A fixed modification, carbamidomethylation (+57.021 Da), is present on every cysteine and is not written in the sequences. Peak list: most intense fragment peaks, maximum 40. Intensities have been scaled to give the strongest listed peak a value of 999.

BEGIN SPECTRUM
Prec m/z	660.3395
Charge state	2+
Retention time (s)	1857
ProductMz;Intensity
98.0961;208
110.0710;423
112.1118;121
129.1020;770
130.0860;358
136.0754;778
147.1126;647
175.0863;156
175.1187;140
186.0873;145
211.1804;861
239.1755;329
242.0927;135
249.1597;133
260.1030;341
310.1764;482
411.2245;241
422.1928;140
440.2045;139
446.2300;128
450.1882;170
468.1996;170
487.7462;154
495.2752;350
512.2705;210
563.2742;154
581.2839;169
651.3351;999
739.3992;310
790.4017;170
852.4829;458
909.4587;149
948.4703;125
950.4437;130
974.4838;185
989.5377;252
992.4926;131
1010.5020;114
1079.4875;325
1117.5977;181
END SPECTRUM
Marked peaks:
| m/z | ion |
|---|---|
| 110.0710 | Imm-H |
| 129.1020 | y_1-H2O |
| 130.0860 | y_1-NH3 |
| 136.0754 | Imm-Y |
| 147.1126 | y_1 |
| 175.0863 | a_1 |
| 242.0927 | b_2-H2O |
| 260.1030 | b_2 |
| 310.1764 | y_2 |
| 411.2245 | y_3 |
| 440.2045 | a_4 |
| 446.2300 | b_8-H2O^2 |
| 450.1882 | b_4-H2O |
| 468.1996 | b_4 |
| 495.2752 | y_8^2 |
| 512.2705 | y_4 |
| 563.2742 | b_5-H2O |
| 581.2839 | b_5 |
| 651.3351 | prec-H2O^2 |
| 739.3992 | y_6 |
| 790.4017 | b_7-H2O |
| 852.4829 | y_7 |
| 909.4587 | b_8 |
| 989.5377 | y_8 |
| 992.4926 | b_9-H2O |
| 1010.5020 | b_9 |
| 1117.5977 | y_10 |
Best candidate: W[+15.9949]GAHLNLTTYK (confidence 0.90)
Modifications: oxidation on W1
Theoretical neutral mass: 1318.6670 Da
Error: -1.9 ppm
Bond coverage: 9 of 10
Order not fixed by the main ion series: N6-L7

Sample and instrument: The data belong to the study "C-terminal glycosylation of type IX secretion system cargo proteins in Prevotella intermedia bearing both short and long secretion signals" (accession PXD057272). The sample was taken from Prevotella intermedia ATCC 25611 = DSM 20706. Peptides were produced with trypsin as the protease. What were the spectra measured on? Orbitrap Fusion Lumos.